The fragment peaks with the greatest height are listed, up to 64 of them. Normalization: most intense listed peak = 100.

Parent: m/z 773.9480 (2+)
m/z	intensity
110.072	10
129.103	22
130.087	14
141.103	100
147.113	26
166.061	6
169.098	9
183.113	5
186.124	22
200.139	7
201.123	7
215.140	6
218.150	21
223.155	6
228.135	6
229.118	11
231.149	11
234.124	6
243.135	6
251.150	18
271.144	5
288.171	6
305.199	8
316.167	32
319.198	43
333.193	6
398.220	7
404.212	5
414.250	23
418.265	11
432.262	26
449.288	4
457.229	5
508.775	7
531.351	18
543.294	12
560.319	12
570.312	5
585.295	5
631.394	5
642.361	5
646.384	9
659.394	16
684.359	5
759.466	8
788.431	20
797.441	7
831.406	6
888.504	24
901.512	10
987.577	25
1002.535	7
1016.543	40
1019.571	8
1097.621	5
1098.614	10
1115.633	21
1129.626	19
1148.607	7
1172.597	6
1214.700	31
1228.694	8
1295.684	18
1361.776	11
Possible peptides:
  K[Carbamidomethyl]FVQVEIDLVTAK (toss-up, 50%)
  [Carbamidomethyl]-KFVQVEIDLVTAK (toss-up, 40%)
The peaks do not settle the modification site.
Identified fragments (top candidate): 129.103 y1-H2O; 130.087 y1-NH3; 147.113 y1; 200.139 y2-H2O; 201.123 y2-NH3; 215.140 int EI-CO; 218.150 y2; 228.135 int VQ; 229.118 int VE; 243.135 int EI; 305.199 a2; 316.167 b2-NH3; 319.198 y3; 333.193 b2; 414.250 b3-H2O; 418.265 y4; 432.262 b3; 457.229 int VEID; 508.775 b8^2+; 531.351 y5; 543.294 b4-NH3; 560.319 b4; 631.394 a5; 642.361 b5-NH3; 646.384 y6; 659.394 b5; 759.466 y7; 788.431 b6; 888.504 y8; 901.512 b7; 987.577 y9; 1016.543 b8; 1097.621 y10-H2O; 1098.614 y10-NH3; 1115.633 y10; 1129.626 b9; 1214.700 y11; 1228.694 b10; 1361.776 y12

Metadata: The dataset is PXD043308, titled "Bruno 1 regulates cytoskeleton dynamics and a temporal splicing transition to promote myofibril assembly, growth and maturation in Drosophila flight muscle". The specimen is from Drosophila melanogaster. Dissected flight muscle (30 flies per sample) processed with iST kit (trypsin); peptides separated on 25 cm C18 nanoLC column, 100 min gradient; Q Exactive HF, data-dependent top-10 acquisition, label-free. Sample conditions: material: flight muscle. Protein cleavage by trypsin. Spectra from Q Exactive HF, fragmentation method HCD.